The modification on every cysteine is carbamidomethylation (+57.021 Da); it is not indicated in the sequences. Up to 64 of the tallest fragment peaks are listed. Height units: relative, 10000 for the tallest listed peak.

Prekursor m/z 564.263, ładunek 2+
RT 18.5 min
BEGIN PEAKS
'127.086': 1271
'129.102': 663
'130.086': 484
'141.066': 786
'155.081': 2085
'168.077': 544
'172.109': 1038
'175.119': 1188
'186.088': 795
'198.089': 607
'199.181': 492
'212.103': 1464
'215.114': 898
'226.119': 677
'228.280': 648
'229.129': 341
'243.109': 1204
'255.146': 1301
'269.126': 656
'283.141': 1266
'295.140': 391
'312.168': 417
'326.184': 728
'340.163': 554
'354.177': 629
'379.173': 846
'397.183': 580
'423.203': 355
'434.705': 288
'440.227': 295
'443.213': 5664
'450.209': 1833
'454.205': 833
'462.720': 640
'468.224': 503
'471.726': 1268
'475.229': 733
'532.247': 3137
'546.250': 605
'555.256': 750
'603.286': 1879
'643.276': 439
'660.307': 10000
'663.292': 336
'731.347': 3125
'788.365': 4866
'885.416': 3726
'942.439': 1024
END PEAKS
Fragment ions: y1 +R (175.119), y4 +GNE (475.229), y5 +G (532.247), y6 +A (603.286), y7 +G (660.307), y8 +A (731.347), y9 +G (788.365), y10 +P (885.416), y10^2 (443.213), y11 +G (942.439), y11^2 (471.726), b3 +GGA (186.088), b4 +G (243.109), b5 +P (340.163), b6 +G (397.183), b7 +A (468.224), y7-17 (643.276), y10-17^2 (434.705), y11-18^2 (462.720), b3-18 (168.077), b6-18 (379.173), b7-18 (450.209), a4 (215.114), a5 (312.168), a7 (440.227), precursor-18^2 (555.256), int. GP-28 (127.086), int. GP (155.081), int. GPG (212.103), int. AGP (226.119), int. GAGP (283.141), int. PGAGA (354.177)
Best match: GGAGPGAGAGGNER, 99%
PTMs: none; Elemental formula: C43H70N18O18; Explained intensity: 84%; Backbone bonds with an ion: 9 of 13

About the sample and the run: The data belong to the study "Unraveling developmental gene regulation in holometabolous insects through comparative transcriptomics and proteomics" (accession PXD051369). Species of origin: Bombyx mori. Sample details: material: whole animal; time: egg, freshly laid (white); stage: egg. Digestion protease: trypsin. Instrument: Orbitrap Exploris 480 (fragmentation by HCD).